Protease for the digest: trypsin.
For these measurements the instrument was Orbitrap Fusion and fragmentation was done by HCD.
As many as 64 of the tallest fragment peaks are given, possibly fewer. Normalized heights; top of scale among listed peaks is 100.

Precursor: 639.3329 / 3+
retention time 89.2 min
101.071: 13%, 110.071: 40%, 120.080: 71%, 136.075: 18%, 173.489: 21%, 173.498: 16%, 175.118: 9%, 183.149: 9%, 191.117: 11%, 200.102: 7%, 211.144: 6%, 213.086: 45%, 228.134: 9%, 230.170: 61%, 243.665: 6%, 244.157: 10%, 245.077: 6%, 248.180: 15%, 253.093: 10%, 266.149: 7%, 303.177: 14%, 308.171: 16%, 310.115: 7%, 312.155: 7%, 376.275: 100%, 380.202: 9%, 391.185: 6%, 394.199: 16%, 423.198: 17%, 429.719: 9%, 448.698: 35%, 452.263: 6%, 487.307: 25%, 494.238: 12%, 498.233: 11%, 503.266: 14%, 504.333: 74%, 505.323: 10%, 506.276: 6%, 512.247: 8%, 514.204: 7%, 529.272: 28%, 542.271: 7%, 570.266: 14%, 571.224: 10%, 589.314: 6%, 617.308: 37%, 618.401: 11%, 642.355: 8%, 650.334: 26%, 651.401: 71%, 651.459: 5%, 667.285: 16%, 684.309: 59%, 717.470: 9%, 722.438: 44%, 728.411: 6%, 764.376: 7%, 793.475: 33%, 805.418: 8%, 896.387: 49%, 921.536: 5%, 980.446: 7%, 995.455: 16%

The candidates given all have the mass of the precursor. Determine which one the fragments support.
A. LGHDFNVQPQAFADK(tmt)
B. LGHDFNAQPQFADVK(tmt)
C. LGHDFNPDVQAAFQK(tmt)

Answer: C
Count of matched b and y ions: 5 for A, 6 for B and 15 for C.

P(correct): 0.99
Peak assignments: y1+ +K(tmt) (376.275) | y2+ +Q (504.333) | y3+ +F (651.401) | y4+ +A (722.438) | y5+ +A (793.475) | y6+ +Q (921.536) | b3+ +LGH (308.171) | b4+ +D (423.198) | b5+ +F (570.266) | b6+ +N (684.309) | b7++ +P (391.185) | b8+ +D (896.387) | b8++ (448.698) | b9+ +V (995.455) | b9++ (498.233) | y2-NH3+ (487.307) | y2-NH3++ (244.157) | b6-NH3+ (667.285) | a5+ (542.271) | internal-QA (200.102) | internal-PD (213.086) | internal-VQ (228.134) | internal-HD (253.093) | internal-GHD (310.115) | internal-PDV (312.155) | internal-HDFN (514.204) | Q immonium (101.071) | H immonium (110.071) | F immonium (120.080) | whole tag (230.170)